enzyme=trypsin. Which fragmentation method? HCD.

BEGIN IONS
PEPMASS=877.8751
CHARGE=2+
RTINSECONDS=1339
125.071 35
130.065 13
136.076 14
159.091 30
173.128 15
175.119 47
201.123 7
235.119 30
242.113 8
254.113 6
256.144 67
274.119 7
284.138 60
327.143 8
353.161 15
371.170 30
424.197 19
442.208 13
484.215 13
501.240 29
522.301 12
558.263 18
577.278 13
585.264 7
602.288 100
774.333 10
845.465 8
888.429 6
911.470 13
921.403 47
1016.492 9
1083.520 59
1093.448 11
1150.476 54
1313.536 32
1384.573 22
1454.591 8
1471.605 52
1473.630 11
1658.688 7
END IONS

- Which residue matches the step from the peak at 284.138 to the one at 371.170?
  Measured gap 87.032 versus residue mass 87.032: a match to serine (S).

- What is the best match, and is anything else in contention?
  - PWSAYGGDFGDTPNDR | 99%

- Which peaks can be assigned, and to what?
  136.08 = Imm-Y | 159.09 = Imm-W | 175.12 = y1 | 256.14 = a2 | 274.12 = int(WS) | 284.14 = b2 | 353.16 = b3-H2O | 371.17 = b3 | 424.20 = b4-H2O | 442.21 = b4 | 484.22 = y4-NH3 | 501.24 = y4 | 585.26 = y5-NH3 | 602.29 = y5 | 774.33 = y7 | 921.40 = y8 | 1093.45 = y10 | 1150.48 = y11 | 1313.54 = y12 | 1384.57 = y13 | 1454.59 = y14-NH3 | 1471.61 = y14

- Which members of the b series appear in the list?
  b2, b3 and b4.

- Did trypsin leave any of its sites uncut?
  No site was missed.

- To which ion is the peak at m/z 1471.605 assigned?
  The peak at m/z 1471.605 belongs to y14, i.e. the last 14 residues (SAYGGDFGDTPNDR), charge 1+.